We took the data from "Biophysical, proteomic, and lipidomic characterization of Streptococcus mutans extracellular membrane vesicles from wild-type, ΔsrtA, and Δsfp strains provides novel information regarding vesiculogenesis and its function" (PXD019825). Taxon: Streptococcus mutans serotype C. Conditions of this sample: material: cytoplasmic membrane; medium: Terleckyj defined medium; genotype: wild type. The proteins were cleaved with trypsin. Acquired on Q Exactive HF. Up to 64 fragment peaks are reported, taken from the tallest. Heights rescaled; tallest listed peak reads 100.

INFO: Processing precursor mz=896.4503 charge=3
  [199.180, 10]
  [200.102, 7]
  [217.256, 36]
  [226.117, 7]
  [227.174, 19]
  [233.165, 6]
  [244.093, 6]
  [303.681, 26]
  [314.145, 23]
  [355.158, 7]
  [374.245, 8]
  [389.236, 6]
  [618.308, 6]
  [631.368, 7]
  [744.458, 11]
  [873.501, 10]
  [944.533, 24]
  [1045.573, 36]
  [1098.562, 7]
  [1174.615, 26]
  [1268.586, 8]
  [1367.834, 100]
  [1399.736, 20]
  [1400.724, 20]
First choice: ILFLDEPAAGM(+15.99)NPQETAELTELIR 0.90
PTMs: oxidation on M11 | Calculated mass: 2686.3524 Da | Error: -8.7 ppm | Matched intensity: 42% | Bonds covered: 9 of 23 | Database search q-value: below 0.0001 | Protein: ABC transporter ATP-binding protein (IGS65_000435, A0AAX1K376) | Position in protein: 172-195
Interpreted peaks: y9+ at 1045.573; y10+ at 1174.615; y8+ at 944.533; y12+ at 1399.736; b2+ at 227.174; y6+ at 744.458; a2+ at 199.180; y7+ at 873.501; b3+ at 374.245; internal-AAG at 200.102; internal-PQE at 355.158; y5+ at 631.368